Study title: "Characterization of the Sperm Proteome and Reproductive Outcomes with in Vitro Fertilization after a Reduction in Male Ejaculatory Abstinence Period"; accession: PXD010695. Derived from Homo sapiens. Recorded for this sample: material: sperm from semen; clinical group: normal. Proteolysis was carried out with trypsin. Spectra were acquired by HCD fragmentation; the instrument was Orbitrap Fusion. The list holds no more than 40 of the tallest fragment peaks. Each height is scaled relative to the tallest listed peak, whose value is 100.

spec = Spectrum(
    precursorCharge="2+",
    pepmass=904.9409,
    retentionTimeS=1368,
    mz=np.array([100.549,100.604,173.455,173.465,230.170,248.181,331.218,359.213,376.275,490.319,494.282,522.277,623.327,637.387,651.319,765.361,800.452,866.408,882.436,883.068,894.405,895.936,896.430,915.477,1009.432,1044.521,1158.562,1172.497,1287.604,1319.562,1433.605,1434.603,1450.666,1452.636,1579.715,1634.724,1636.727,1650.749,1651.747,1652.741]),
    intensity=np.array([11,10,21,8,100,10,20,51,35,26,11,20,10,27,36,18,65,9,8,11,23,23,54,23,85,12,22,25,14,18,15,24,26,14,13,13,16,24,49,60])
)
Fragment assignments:
y1 376.275
y2 490.319
y3 637.387
y4 800.452
y5 915.477
y6 1044.521
y7 1158.562
y8 1287.604
y9 1450.666
b1 359.213
b2 522.277
b3 651.319
b4 765.361
b5 894.405
b6 1009.432
b7 1172.497
b8 1319.562
b9 1433.605
a1 331.218
a2 494.282
a3 623.327
a5 866.408
prec-H2O²⁺ 895.936
prec-NH3²⁺ 896.430
whole tag 230.170
b9 iso1 1434.603
Call: [TMT6plex]-EYENEDYFNK[TMT6plex]
ID confidence: 0.99
Formula: C76[13C]8H119N15[15N]2O27; Theoretical neutral mass: 1807.8670 Da; Precursor error: +0.1 ppm; Matched intensity: 75%; Bonds covered: 9 of 9; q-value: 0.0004; Source protein: Thioredoxin domain-containing protein 3 (NME8, Q8N427); Species: Homo sapiens; Residues whose order the peaks leave open: none